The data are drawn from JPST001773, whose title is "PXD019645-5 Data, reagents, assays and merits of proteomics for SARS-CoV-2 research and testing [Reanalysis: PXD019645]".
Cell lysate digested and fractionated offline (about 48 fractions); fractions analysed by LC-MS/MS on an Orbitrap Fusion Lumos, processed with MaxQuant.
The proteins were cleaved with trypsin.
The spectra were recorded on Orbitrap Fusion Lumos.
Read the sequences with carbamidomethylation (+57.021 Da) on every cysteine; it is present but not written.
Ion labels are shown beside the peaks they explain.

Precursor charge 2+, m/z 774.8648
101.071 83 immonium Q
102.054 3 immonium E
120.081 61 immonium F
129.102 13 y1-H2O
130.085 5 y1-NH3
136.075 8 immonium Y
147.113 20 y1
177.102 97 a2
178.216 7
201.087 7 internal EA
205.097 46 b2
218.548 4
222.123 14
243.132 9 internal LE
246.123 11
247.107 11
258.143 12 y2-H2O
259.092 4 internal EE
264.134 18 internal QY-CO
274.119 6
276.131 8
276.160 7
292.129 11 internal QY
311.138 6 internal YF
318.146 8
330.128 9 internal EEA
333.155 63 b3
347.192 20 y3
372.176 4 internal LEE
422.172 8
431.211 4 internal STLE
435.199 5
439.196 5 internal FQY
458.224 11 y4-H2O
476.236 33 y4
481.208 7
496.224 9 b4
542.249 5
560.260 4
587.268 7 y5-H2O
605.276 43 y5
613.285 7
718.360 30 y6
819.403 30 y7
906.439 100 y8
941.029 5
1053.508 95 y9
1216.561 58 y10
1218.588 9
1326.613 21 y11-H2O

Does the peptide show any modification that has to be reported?
The answer is no.

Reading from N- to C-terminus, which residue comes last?
Lysine, symbol K.

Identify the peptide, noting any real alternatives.
GFQYFSTLEEAEK [99%]

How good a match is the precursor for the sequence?
Error in ppm: +0.4 (calculated m/z 774.8645).

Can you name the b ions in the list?
b2, b3 and b4.

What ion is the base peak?
What appears at m/z 906.439 is y8, namely the last 8 residues (STLEEAEK), charge 1+.

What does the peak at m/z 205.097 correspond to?
The ion b2 accounts for m/z 205.097: the first 2 residues (GF), charge 1+.